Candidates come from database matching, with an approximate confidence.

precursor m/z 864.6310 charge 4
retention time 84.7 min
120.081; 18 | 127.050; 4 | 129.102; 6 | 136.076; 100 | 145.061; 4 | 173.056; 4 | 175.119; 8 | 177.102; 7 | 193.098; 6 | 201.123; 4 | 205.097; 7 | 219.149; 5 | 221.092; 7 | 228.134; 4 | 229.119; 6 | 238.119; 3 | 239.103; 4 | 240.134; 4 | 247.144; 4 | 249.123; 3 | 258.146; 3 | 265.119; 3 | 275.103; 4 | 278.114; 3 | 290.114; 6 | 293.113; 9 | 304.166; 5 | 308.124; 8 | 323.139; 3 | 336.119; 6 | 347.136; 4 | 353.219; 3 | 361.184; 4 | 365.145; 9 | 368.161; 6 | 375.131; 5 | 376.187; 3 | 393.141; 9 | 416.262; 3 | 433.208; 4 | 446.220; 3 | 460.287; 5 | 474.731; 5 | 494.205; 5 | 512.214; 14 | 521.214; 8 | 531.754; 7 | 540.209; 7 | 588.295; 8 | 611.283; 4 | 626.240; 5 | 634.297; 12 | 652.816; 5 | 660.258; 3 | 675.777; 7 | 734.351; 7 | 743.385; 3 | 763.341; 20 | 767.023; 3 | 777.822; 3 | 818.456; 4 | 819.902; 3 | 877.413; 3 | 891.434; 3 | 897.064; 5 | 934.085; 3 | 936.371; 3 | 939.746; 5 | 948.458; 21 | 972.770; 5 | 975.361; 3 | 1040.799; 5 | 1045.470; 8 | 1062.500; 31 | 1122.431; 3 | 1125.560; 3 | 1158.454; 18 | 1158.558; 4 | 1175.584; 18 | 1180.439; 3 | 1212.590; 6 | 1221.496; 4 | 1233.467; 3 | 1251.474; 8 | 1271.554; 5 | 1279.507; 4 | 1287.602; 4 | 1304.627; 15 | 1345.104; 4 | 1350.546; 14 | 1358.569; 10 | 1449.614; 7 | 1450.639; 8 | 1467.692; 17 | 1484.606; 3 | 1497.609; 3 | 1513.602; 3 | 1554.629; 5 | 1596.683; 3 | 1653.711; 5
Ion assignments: {"y1": 175.119, "y3": 361.184, "y4": 521.214, "y5": 634.297, "y6": 763.341, "y7": 891.434, "y7 2+": 446.220, "y8": 948.458, "y8 2+": 474.731, "y9": 1062.500, "y9 2+": 531.754, "y10": 1175.584, "y10 2+": 588.295, "y11": 1304.627, "y11 2+": 652.816, "y12": 1467.692, "y12 2+": 734.351, "y24 3+": 939.746, "y25 3+": 972.770, "y27 3+": 1040.799, "b2": 173.056, "b3": 336.119, "b4": 393.141, "b5": 540.209, "y9-NH3": 1045.470, "y10-NH3": 1158.558, "y11-NH3": 1287.602, "b4-H2O": 375.131, "b17-H2O 2+": 936.371, "a2": 145.061, "a3": 308.124, "a4": 365.145, "a5": 512.214, "internal GF-CO": 177.102, "internal GY-CO": 193.098, "internal VE-CO": 201.123, "internal GF": 205.097, "internal FV-CO": 219.149, "internal GY": 221.092, "internal LN": 228.134, "internal VE": 229.119, "internal KE-H2O": 240.134, "internal FV": 247.144, "internal KE": 258.146, "internal YE-CO": 265.119, "internal YE-H2O": 275.103, "internal GYG": 278.114, "internal YE": 293.113, "internal GFV": 304.166, "internal YGF": 368.161, "internal FVE": 376.187, "internal GFVE": 433.208, "Imm-F": 120.081, "Imm-Y": 136.076}
Candidates, best first:
1. N[Deamidated]GYGFVEFEDSRDADDAVYELNGKELC[Carbamidomethyl]GER, probability 99%
PTMs: deamidation on N1 and carbamidomethylation on C27; Calculated monoisotopic mass: 3454.4896 Da; Precursor mass error: +1.5 ppm; Share of listed intensity explained: 70%; Bond coverage: 16 of 29; Source protein: Serine/arginine-rich splicing factor 6 (SRSF6, Q13247); Position in protein: 35-64; Taxon: Homo sapiens; Observed mass: 3454.495 Da

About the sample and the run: The material is from Homo sapiens. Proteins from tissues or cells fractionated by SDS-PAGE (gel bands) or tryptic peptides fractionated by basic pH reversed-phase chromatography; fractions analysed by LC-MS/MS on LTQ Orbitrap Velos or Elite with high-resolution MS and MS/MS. The protein sample was treated with trypsin for digestion. Fragmentation was done with HCD.